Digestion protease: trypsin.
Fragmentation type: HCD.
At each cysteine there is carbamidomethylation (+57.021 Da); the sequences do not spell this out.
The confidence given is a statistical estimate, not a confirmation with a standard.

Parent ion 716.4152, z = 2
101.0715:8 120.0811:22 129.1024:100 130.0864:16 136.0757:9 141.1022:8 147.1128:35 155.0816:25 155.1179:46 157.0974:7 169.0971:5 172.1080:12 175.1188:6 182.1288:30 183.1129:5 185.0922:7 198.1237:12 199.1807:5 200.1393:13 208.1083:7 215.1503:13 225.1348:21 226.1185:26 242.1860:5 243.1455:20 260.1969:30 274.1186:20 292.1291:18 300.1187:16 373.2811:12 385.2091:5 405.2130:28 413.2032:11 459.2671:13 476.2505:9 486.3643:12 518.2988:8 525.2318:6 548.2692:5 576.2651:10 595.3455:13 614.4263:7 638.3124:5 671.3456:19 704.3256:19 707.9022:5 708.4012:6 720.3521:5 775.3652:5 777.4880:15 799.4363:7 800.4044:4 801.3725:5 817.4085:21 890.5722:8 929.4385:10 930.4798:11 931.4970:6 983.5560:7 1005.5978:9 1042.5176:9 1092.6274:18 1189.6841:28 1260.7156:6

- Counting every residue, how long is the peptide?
  12 residues.

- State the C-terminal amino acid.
  K = lysine.

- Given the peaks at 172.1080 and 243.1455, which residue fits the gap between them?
  For a gap of 71.0375, the match is alanine (A), with residue mass 71.0371.

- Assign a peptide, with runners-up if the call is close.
  * (carb)-KAPSDLYQIILK (confidence 99%)

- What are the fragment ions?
  - 101.0715: immonium Q
- 129.1024: y1-H2O+
- 130.0864: y1-NH3+
- 136.0757: immonium Y
- 147.1128: y1+
- 172.1080: b1+
- 215.1503: a2+
- 225.1348: b2-H2O+
- 226.1185: b2-NH3+
- 242.1860: y2-H2O+
- 243.1455: b2+
- 260.1969: y2+
- 300.1187: internal-PSD
- 373.2811: y3+
- 405.2130: internal-LYQ
- 413.2032: internal-PSDL
- 486.3643: y4+
- 518.2988: internal-LYQI
- 525.2318: b5-NH3+
- 576.2651: internal-PSDLY
- 595.3455: y10++
- 614.4263: y5+
- 638.3124: b6-NH3+
- 704.3256: internal-PSDLYQ
- 707.9022: prec-NH3++
- 708.4012: prec-NH3++ M+1
- 777.4880: y6+
- 801.3725: b7-NH3+
- 890.5722: y7+
- 929.4385: b8-NH3+
- 1005.5978: y8+
- 1042.5176: b9-NH3+
- 1092.6274: y9+
- 1189.6841: y10+
- 1260.7156: y11+

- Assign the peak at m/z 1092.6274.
  m/z 1092.6274 is assigned as y9+, that is, the last 9 residues (SDLYQIILK), charge 1+.

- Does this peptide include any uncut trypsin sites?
  Yes: after K1 (1 in all).

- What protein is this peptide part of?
  Calpain-1 catalytic subunit (CAPN1, P07384), residues 229 to 240.